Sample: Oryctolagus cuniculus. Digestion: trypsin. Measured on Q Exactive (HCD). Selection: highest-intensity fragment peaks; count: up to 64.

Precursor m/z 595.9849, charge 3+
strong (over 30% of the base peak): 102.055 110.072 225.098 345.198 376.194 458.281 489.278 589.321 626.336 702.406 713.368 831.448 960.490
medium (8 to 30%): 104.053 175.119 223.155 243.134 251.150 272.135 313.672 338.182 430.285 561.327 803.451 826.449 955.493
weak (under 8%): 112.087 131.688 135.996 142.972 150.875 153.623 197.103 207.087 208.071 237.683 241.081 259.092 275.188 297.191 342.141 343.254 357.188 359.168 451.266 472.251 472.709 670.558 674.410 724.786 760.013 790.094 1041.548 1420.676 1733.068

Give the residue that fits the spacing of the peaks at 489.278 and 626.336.
The gap equals 137.058 and corresponds to histidine (H), which has a residue mass of 137.059.

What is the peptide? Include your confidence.
[TMT6plex]-DIMLEELSHLSNR (high, 99%)

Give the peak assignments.
  102.06 E immonium
  104.05 M immonium
  110.07 H immonium
  112.09 R-NH3 immonium
  175.12 y1
  197.10 int SH-CO
  207.09 int SH-H2O
  223.16 int HL-CO
  225.10 int SH
  241.08 int EE-H2O
  243.13 int LE
  251.15 int HL
  259.09 int EE
  272.14 y2-NH3
  313.67 y5++
  338.18 int LSH
  345.20 b1
  357.19 y6++
  359.17 y3-NH3
  376.19 y3
  430.29 a2
  451.27 int LSHL
  458.28 b2
  472.25 y4-NH3
  489.28 y4
  561.33 a3
  589.32 b3
  626.34 y5
  674.41 a4
  702.41 b4
  713.37 y6
  803.45 a5
  826.45 y7
  831.45 b5
  955.49 y8
  960.49 b6

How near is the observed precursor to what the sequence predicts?
Calculation gives m/z 595.9837, hence an error of +2.0 ppm.

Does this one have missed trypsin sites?
Zero missed sites.

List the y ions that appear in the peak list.
y1, y3, y4, y5, y6, y7 and y8.

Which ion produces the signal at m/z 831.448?
That's b5 at m/z 831.448, in other words the first 5 residues (DIMLE), charge 1+.